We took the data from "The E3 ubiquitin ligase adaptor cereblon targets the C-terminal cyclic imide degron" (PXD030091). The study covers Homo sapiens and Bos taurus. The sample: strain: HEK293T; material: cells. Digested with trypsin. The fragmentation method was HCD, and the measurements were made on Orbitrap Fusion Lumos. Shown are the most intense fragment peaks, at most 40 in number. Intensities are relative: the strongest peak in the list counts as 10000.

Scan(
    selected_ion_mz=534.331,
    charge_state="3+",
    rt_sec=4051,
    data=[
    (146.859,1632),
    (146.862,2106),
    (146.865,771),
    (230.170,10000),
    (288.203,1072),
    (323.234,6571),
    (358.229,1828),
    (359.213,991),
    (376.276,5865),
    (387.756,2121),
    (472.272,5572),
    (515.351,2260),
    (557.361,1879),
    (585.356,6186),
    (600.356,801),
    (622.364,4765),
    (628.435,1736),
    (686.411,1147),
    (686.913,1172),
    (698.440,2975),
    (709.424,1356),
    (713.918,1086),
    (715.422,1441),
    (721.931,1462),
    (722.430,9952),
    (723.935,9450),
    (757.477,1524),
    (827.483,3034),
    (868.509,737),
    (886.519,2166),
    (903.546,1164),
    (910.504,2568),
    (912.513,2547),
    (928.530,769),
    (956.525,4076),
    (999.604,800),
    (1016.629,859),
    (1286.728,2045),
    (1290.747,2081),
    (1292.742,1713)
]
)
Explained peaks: 376.276 = y1; 323.234 = y3^2; 387.756 = y4^2; 903.546 = y5; 1016.629 = y6; 358.229 = b1; 472.272 = b2; 585.356 = b3; 698.440 = b4; 827.483 = b5; 956.525 = b6; 515.351 = y2-NH3; 628.435 = y3-NH3; 757.477 = y4-NH3; 886.519 = y5-NH3; 999.604 = y6-NH3; 557.361 = a3; 928.530 = a6; 230.170 = tag ion
Likeliest peptide: (+229.16)-QNLIEELRK(+229.16) [secure]
Theoretical neutral mass: 1599.9714 Da | Explained intensity: 55% | Cleavages seen: 7 of 8 | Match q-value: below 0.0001